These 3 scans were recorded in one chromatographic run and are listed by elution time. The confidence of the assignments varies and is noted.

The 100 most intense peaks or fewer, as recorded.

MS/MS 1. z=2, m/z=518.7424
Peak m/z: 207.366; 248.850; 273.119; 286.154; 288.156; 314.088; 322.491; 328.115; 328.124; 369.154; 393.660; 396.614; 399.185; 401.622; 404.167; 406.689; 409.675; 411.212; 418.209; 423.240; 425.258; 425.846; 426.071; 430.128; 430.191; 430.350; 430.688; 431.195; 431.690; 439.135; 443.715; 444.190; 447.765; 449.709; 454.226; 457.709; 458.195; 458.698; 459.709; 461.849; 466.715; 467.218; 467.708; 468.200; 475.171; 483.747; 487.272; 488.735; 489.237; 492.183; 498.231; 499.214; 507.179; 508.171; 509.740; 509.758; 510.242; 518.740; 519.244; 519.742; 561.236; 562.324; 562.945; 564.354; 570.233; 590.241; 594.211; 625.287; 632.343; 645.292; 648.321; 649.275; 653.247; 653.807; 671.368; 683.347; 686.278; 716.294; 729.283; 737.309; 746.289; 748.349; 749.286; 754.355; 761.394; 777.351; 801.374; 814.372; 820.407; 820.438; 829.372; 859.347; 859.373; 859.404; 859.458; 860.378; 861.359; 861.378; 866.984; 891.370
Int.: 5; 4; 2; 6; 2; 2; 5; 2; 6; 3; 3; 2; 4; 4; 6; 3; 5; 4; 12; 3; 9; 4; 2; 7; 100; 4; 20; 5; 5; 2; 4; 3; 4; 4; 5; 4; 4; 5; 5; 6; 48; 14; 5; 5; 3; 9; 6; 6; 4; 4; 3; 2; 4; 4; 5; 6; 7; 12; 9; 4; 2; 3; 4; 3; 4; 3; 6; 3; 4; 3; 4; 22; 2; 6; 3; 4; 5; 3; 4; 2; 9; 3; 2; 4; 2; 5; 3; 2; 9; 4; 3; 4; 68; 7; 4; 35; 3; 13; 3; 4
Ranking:
  DTEEHHLR: 25%
Peak annotations:
m/z 425.258: y3
m/z 562.324: y4
m/z 820.407: y6
m/z 475.171: b4
m/z 749.286: b6
m/z 328.115: b3-H2O
m/z 594.211: b5-H2O
m/z 509.740: precursor-H2O^2

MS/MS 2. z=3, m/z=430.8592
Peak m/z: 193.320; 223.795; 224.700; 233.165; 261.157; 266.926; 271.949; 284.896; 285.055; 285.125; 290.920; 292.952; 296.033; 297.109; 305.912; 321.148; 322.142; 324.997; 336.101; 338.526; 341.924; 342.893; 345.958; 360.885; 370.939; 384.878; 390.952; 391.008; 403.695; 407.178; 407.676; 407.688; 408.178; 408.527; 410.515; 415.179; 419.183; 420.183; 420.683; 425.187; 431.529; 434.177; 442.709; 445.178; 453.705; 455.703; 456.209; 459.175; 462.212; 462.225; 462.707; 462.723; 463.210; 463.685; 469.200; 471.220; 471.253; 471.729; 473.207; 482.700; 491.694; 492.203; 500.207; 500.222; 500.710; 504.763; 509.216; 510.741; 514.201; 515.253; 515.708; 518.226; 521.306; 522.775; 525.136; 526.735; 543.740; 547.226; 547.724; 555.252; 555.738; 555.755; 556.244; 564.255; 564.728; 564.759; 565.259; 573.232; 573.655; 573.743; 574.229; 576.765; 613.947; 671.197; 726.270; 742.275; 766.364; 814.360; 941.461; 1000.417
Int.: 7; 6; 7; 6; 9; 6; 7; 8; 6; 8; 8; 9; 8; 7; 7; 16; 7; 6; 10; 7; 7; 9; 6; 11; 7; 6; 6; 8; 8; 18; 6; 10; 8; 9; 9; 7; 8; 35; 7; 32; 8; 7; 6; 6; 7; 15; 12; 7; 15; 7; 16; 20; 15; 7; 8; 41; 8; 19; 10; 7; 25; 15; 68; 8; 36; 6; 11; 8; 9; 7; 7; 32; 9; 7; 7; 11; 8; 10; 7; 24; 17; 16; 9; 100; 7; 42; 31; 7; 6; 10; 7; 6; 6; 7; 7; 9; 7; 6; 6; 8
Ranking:
  YGEPGEVFINK + a calcium ion in place of two protons (+37.947 Da) (site open): 90%
Protein match: Splicing factor, proline- and glutamine-rich (SFPQ, P23246)
Peak annotations:
m/z 261.157: y2
m/z 521.306: y4
m/z 471.220: y8^2
m/z 564.255: y10^2
m/z 671.197: b6
m/z 462.212: y8-H2O^2
m/z 462.707: y8-NH3^2
m/z 526.735: y9-H2O^2
m/z 555.252: y10-H2O^2
m/z 555.738: y10-NH3^2
m/z 322.142: a3
m/z 425.187: precursor-NH3^3
m/z 463.210: y8-NH3^2 isotope
m/z 555.755: y10-H2O^2 isotope
m/z 556.244: y10-NH3^2 isotope
m/z 564.759: y10^2 isotope
m/z 565.259: y10^2 2nd isotope

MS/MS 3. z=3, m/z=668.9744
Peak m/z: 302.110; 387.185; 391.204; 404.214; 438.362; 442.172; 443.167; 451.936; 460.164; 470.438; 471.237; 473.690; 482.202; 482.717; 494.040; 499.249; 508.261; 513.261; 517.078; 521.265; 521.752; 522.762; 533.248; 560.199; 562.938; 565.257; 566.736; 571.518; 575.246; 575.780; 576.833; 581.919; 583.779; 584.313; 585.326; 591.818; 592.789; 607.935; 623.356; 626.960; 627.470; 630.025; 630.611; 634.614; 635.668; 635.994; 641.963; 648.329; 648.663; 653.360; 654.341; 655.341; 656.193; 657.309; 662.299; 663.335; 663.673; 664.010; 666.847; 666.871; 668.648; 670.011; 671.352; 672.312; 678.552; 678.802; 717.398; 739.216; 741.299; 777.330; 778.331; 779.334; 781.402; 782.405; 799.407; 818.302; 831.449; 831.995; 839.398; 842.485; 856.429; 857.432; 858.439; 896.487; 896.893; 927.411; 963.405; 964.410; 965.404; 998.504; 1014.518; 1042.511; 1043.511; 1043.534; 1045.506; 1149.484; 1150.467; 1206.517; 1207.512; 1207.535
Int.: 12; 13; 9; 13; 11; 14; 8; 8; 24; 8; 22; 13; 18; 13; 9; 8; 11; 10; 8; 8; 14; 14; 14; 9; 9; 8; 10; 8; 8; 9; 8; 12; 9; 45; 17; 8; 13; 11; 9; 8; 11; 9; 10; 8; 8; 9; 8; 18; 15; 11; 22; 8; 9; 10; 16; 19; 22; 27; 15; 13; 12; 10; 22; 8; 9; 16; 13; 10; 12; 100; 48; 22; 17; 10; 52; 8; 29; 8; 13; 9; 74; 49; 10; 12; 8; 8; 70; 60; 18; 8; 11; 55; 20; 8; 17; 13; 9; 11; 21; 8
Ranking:
  [+57.0215]-HYLLSQGWWDEEQEK: 35%
  H[+57.0215]YLLSQGWWDEEQEK: 30%
Positional isomers that this scan does not fully resolve.
Peak annotations for the leading candidate:
m/z 404.214: y3
m/z 533.248: y4
m/z 662.299: y5
m/z 777.330: y6
m/z 963.405: y7
m/z 482.202: y7^2
m/z 1149.484: y8
m/z 575.246: y8^2
m/z 1206.517: y9
m/z 471.237: b3
m/z 584.313: b4
m/z 671.352: b5
m/z 799.407: b6
m/z 856.429: b7
m/z 1042.511: b8
m/z 521.752: b8^2
m/z 672.312: b10^2
m/z 387.185: y3-NH3
m/z 473.690: y7-NH3^2
m/z 566.736: y8-NH3^2
m/z 781.402: b6-H2O
m/z 391.204: b6-H2O^2
m/z 839.398: b7-NH3
m/z 1014.518: a8
m/z 560.199: int. WDEE
m/z 778.331: y6 isotope
m/z 779.334: y6 2nd isotope
m/z 782.405: b6-H2O isotope
m/z 857.432: b7 isotope
m/z 858.439: b7 2nd isotope
m/z 964.410: y7 isotope
m/z 1043.511: b8 isotope

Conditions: The sample under study is from Homo sapiens. Conditions of this sample: strain: FreeStyle 293-F; material: cells; treatment: biotinylated GCGR antagonist; dose: 1 µM; time: 10 min. Proteolysis was carried out with trypsin.